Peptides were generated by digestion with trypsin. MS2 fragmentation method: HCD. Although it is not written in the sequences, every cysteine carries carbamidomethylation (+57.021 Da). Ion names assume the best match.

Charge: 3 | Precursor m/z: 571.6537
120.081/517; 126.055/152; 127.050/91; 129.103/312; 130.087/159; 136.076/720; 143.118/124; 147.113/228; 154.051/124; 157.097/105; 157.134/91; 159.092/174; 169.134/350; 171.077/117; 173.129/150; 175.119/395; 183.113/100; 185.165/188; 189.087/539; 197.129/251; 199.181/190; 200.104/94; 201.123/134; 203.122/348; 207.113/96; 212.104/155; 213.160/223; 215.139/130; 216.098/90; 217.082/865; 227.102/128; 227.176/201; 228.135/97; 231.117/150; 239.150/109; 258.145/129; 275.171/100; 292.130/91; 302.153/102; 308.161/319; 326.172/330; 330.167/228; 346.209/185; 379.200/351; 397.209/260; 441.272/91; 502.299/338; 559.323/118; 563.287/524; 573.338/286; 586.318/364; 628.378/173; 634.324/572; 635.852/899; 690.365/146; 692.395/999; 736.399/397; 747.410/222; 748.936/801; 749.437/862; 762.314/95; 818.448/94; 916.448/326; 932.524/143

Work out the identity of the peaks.
y1 = 175.119, y5 = 559.323, y6 = 690.365, y10 2+ = 586.318, y11 2+ = 635.852, y12 2+ = 692.395, y13 2+ = 748.936, b2 = 217.082, b3 = 330.167, a2 = 189.087, y13 2+ 13C = 749.437

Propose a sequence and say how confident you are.
SQ(deam)LLVVRPEMPSSLR
Certainty: 98%
Also possible: n/a

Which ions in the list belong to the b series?
b2 and b3.

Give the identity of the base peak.
The peak at m/z 692.395 is the ion y12 2+, which here means the last 12 residues (LVVRPEMPSSLR), charge 2+.